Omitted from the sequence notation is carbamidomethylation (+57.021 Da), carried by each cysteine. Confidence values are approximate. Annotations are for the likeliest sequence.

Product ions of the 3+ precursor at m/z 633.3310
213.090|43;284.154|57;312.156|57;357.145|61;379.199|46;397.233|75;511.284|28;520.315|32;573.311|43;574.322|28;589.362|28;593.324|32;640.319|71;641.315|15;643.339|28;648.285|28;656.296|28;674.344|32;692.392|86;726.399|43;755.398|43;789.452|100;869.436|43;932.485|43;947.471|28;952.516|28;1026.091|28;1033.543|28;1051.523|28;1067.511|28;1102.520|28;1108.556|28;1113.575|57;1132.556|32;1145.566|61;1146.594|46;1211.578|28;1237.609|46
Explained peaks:
  593.324 y5
  692.392 y6
  1145.566 y11
  640.319 b5
  947.471 b8-H2O
  643.339 internal PVDIFA
What it could be:
1. GWPWLLPDGSPVDIFAK (prob. 0.90)
Modified residues: none
Chemical formula: C93H132N20O23
Precursor mass error: -3.3 ppm
Intensity explained: 19%
Bond coverage: 4 of 16
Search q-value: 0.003
Protein match: Parafibromin (CDC73, Q6P1J9)
Precursor neutral mass: 1896.971 Da

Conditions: Taxon: Homo sapiens. Experimental condition: strain: 201B7 induced pluripotent stem cell line (passage 32); material: cell lysate tryptic digest. Enzyme: trypsin. Acquired on TripleTOF 5600.